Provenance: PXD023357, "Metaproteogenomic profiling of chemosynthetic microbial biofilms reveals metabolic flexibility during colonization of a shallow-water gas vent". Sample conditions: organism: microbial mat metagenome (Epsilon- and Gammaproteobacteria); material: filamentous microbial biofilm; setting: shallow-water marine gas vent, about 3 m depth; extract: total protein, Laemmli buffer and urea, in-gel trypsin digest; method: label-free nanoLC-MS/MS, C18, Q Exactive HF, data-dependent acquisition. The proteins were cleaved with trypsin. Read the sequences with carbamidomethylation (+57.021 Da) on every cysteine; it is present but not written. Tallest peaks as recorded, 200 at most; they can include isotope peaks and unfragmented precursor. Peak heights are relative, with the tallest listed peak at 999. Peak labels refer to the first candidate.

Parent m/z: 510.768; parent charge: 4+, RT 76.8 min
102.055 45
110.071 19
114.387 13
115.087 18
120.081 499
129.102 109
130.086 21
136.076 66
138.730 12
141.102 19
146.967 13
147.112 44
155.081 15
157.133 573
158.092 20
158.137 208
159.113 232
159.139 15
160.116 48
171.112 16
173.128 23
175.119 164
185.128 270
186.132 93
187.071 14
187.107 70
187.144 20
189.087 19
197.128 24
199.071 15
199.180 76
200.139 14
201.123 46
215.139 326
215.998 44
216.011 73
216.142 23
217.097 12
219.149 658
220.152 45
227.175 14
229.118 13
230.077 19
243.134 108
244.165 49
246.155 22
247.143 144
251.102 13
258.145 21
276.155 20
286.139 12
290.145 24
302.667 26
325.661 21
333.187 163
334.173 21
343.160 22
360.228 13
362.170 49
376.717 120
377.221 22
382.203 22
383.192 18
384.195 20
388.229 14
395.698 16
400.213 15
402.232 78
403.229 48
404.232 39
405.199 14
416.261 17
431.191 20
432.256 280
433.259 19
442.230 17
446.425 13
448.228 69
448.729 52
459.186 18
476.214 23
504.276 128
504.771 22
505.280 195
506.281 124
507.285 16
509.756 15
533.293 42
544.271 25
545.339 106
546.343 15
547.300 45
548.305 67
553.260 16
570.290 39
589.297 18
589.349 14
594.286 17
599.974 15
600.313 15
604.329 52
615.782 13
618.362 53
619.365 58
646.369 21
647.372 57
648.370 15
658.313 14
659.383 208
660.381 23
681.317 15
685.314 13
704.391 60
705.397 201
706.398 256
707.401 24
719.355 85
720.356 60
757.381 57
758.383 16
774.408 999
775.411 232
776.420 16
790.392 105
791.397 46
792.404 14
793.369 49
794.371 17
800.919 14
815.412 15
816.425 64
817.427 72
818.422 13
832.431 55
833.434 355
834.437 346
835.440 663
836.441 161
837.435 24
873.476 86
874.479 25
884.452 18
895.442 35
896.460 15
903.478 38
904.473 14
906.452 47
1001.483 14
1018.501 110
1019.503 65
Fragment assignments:
  147.112 y1+ +K
  276.155 y2+ +E
  405.199 y3+ +E
  533.293 y4+ +K
  604.329 y5+ +A
  302.667 y5++
  719.355 y6+ +D
  790.392 y7+ +A
  395.698 y7++
  903.478 y8+ +I
  1018.501 y9+ +D
  448.228 y12+++ +NPL
  599.974 y16+++
  243.134 b2+ +LE
  129.102 y1-H2O+
  130.086 y1-NH3+
  258.145 y2-H2O+
  1001.483 y9-NH3+
  215.139 a2+
  102.055 immonium E
  216.142 a2+ M+1
  600.313 y16+++ M+1
  720.356 y6+ M+1
  791.397 y7+ M+1
  792.404 y7+ M+2
  1019.503 y9+ M+1
Candidates, best first:
1) LEPTKENPLDIADAKEEK [90%]
PTMs: none
Molecular formula: C88H146N22O33
Bonds covered: 11 of 17
Measured neutral mass: 2039.043 Da
Order taken from the database: L1-E2, P3-E6, N7-L9
Further peaks fit a co-eluting peptide: AIESITLDR/2 at m/z 509.28, with y1+ 175.119, b2+ 185.128, y2+ 290.145, y3+ 403.229, y4+ 504.276, y6+ 704.391, y7+ 833.434